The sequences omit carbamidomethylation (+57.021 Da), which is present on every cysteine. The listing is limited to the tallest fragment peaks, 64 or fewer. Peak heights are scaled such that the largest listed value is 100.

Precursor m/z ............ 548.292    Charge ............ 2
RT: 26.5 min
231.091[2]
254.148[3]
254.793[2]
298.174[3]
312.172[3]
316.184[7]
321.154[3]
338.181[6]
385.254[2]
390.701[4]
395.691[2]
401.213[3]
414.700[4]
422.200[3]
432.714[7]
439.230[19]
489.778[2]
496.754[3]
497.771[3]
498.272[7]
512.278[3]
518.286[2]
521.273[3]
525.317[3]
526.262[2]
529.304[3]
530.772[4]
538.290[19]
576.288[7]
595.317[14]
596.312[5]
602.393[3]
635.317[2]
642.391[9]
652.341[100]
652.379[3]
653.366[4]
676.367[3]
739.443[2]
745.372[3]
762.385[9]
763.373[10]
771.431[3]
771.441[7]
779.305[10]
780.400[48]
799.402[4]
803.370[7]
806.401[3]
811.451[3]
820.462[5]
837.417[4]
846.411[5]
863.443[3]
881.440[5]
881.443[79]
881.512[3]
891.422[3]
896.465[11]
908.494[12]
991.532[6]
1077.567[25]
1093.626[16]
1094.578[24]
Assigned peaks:
| m/z | ion |
|---|---|
| 338.181 | y2 +YR |
| 439.230 | y3 +T |
| 538.290 | y4 +V |
| 595.317 | y5 +G |
| 652.341 | y6 +G |
| 780.400 | y7 +Q |
| 390.701 | y7(2+) |
| 881.443 | y8 +T |
| 497.771 | y9(2+) +L |
| 316.184 | b3 +TLT |
| 321.154 | y2-NH3 |
| 422.200 | y3-NH3 |
| 521.273 | y4-NH3 |
| 635.317 | y6-NH3 |
| 762.385 | y7-H2O |
| 763.373 | y7-NH3 |
| 863.443 | y8-H2O |
| 432.714 | y8-NH3(2+) |
| 298.174 | b3-H2O |
Assignment: TLTQGGVTYR, probability 99%
Modifications: none | Formula: C47H78N14O16 | Theoretical neutral mass: 1094.5720 Da | Intensity explained: 59% | Backbone bonds with an ion: 8 of 9 | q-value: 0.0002 | Protein: Four and a half LIM domains protein 3 (FHL3, Q13643) | Residues whose order the peaks leave open: Y9-R10

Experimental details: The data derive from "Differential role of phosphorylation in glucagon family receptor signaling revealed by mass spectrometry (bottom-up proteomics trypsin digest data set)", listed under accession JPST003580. The specimen is from Homo sapiens. Sample details: strain: FreeStyle 293-F; material: cells; treatment: biotinylated GCGR agonist; dose: 1 µM; time: 10 min. Proteins were cut into peptides with trypsin.